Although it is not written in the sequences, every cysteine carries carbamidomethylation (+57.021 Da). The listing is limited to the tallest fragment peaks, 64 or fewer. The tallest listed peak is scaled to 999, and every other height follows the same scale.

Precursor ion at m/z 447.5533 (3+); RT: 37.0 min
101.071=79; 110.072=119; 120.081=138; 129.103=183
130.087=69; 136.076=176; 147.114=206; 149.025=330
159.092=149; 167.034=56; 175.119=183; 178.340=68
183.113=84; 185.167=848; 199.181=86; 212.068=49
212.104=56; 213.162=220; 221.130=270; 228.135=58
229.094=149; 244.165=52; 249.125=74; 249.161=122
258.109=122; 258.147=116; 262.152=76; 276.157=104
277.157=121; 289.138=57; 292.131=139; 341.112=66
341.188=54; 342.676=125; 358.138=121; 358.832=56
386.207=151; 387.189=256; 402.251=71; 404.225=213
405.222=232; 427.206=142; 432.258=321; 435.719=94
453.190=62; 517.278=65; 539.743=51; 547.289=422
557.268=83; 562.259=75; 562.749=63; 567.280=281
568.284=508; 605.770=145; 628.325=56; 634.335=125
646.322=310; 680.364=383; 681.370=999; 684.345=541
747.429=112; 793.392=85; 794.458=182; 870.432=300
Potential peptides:
1. INNEWHDAVSR | high
Calculated monoisotopic mass: 1339.6269 Da
Explained intensity: 26%
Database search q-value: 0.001
Protein match: Aldehyde dehydrogenase, mitochondrial (ALDH2, P05091)
Protein positions: 41-51
Protein's organism: Homo sapiens
Observed mass: 1339.638 Da
Peptide ends: one end was not made by the enzyme
Order taken from the database: I1-N2, N3-E4, A8-V9
Fragment assignments: 175.12 = y1+, 262.15 = y2+, 432.26 = y4+, 547.29 = y5+, 684.35 = y6+, 342.68 = y6++, 870.43 = y7+, 435.72 = y7++, 228.14 = b2+, 427.21 = y7-NH3++, 605.77 = y10-NH3++, 258.15 = int. AVS, 358.14 = int. NNE, 453.19 = int. EWH, 110.07 = imm H, 159.09 = imm W

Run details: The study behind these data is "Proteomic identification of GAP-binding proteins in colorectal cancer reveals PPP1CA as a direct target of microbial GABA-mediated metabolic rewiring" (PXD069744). The sample derives from Homo sapiens. Experimental condition: strain: RKO; material: cell lysate; health: colorectal cancer; treatment: glyceraldehyde 3-phosphate. Protein cleavage by trypsin. For these measurements the instrument was Orbitrap Fusion Lumos and fragmentation was done by HCD.